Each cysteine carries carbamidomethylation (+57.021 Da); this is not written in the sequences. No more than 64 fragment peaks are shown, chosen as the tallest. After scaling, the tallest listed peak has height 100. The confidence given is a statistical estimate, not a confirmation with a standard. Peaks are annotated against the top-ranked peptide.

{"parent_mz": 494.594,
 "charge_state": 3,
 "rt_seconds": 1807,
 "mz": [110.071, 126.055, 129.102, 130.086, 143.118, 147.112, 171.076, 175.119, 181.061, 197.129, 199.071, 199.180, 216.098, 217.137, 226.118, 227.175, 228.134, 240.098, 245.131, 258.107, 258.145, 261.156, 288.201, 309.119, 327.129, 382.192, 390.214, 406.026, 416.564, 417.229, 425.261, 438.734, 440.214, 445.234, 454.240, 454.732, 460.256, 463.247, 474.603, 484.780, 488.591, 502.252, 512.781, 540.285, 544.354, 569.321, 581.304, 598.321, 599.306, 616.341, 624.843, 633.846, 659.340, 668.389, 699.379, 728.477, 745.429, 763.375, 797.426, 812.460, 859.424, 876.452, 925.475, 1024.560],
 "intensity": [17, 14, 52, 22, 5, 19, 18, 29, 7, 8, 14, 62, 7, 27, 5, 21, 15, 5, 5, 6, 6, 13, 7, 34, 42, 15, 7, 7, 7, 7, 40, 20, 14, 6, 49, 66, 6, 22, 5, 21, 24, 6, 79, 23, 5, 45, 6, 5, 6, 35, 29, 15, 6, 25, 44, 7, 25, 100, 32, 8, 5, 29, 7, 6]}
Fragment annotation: 175.119 (y1 +R), 288.201 (y2 +L), 425.261 (y3 +H), 540.285 (y4 +D), 668.389 (y5 +K), 797.426 (y6 +E), 925.475 (y7 +Q), 463.247 (y7^2), 1024.560 (y8 +V), 512.781 (y8^2), 569.321 (y9^2 +L), 633.846 (y10^2 +Q(+0.98)), 216.098 (b2 +QS), 390.214 (y6-18^2), 454.240 (y7-18^2), 454.732 (y7-17^2), 624.843 (y10-18^2), 199.071 (b2-17), 327.129 (b3-18), 440.214 (b4-18), 488.591 (parent-18^3), 228.134 (VQ internal), 240.098 (QE-18 internal), 258.107 (QE internal), 258.145 (EK internal), 110.071 (imm. H)
Peptide: QSQ(+0.98)LVQEKDHLR
How sure: leaning, 80%
Close rivals: Q(+0.98)SQLVQEKDHLR, doubtful, 15%
Organism: Homo sapiens

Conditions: Organism(s): Homo sapiens. enzyme=trypsin. The experiment used HCD for fragmentation.